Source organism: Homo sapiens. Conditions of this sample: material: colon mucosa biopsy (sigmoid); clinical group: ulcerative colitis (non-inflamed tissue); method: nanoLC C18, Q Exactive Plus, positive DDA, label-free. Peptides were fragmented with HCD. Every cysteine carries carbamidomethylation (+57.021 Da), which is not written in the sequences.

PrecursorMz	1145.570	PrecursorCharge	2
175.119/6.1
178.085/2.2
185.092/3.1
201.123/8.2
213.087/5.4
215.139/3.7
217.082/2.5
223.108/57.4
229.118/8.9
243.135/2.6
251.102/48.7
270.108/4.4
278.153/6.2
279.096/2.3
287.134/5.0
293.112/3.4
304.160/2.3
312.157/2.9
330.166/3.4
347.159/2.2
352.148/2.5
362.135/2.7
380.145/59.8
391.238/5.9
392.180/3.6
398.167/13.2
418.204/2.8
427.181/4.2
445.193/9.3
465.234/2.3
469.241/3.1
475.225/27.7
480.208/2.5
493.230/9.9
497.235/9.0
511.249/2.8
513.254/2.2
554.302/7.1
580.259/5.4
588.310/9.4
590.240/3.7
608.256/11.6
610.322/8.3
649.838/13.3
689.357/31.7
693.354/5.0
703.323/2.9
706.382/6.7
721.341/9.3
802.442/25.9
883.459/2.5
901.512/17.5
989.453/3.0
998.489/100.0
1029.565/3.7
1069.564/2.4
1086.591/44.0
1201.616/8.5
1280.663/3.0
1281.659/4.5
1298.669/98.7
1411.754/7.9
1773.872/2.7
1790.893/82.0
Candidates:
* (+42.01)-SLEKSYELPDGQVITIGNER (confidence 50%)
* SLEK(+42.01)SYELPDGQVITIGNER (confidence 40%)
Same sequence; the site is what is uncertain.
Observed mass: 2289.125 Da
Assignments (top candidate):
  175.119 y1
  185.092 int PD-28
  213.087 int PD
  215.139 a2
  223.108 int SY-28
  243.135 b2
  251.102 int SY
  270.108 int PDG
  287.134 y2-17
  293.112 int YE
  304.160 y2
  362.135 int SYE-18
  380.145 int SYE
  398.167 int PDGQ
  418.204 y3
  475.225 y4
  493.230 int SYEL
  497.235 int PDGQV
  588.310 y5
  610.322 int PDGQVI
  649.838 y12^2
  689.357 y6
  706.382 y13^2
  802.442 y7
  901.512 y8
  1029.565 y9
  1069.564 y10-17
  1086.591 y10
  1201.616 y11
  1280.663 y12-18
  1281.659 y12-18 13C
  1298.669 y12
  1411.754 y13
  1773.872 y16-17
  1790.893 y16